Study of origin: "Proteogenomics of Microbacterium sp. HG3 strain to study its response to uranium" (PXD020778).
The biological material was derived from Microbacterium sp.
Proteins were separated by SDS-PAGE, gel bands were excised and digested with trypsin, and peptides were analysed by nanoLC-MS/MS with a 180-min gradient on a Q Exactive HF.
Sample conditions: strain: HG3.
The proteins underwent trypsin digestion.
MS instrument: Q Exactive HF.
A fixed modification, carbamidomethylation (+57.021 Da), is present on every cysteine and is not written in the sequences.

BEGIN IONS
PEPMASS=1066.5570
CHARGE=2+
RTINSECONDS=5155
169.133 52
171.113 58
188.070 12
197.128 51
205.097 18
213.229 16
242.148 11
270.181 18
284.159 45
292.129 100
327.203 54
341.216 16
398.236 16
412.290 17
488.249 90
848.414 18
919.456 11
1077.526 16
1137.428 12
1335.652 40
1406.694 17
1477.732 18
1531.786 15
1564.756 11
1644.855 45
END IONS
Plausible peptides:
1. AVVGLQSAAGYEEGKALPVSW | 99%
Mods: none
Theoretical neutral mass: 2131.0950 Da
Mass error: +2.1 ppm
Backbone bonds with an ion: 11 of 20
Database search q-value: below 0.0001
Measured neutral mass: 2131.099 Da
Stretches of unproven order: A1-V2, L5-Q6, G10-A16, P18-V19
Assignments: y1 at 205.097; y2 at 292.129; y4 at 488.249; y12 at 1335.652; y13 at 1406.694; y14 at 1477.732; y15 at 1564.756; b2 at 171.113; b3 at 270.181; b4 at 327.203; b16 at 1531.786; b17 at 1644.855; internal PV-CO at 169.133; internal PV at 197.128; internal LQ at 242.148; internal PVS at 284.159; internal VGLQ at 398.236